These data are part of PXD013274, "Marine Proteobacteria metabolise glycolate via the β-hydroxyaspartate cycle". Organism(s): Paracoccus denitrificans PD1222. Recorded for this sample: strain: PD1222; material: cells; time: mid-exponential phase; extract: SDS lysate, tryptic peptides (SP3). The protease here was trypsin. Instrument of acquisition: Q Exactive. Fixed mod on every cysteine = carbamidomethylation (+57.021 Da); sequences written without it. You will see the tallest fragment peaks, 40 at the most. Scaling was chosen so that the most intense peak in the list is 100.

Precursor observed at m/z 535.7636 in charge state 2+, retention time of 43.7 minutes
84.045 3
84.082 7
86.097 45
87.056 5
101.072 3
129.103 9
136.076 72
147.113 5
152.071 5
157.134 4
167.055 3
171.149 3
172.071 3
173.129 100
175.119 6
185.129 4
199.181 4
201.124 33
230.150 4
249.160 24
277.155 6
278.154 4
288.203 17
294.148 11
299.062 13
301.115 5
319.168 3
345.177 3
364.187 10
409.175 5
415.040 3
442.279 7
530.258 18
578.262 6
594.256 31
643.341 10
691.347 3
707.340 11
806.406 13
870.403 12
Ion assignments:
147.113,y1
294.148,y2
409.175,y3
594.256,y5
707.340,y6
870.403,y7
201.124,b2
364.187,b3
129.103,y1-H2O
230.150,y2-CH4SO
345.177,y3-CH4SO
530.258,y5-CH4SO
643.341,y6-CH4SO
806.406,y7-CH4SO
173.129,a2
249.160,int(LY-CO)
277.155,int(LY)
301.115,int(GQD)
84.045,imm(Q-NH3)
84.082,imm(K-NH3)
86.097,imm(L/I)
101.072,imm(Q)
136.076,imm(Y)
Match: SLYIGQDM[+15.9949]K - 0.99
PTMs: oxidation on M8
Formula: C46H75N11O16S
Calculated monoisotopic mass: 1069.5114 Da
Error: +1.2 ppm
Explained intensity: 82%
Backbone bonds with an ion: 6 of 8
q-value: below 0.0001
Protein's organism: Paracoccus denitrificans
Neutral mass: 1069.513 Da
Order not fixed by the main ion series: S1-L2, G5-Q6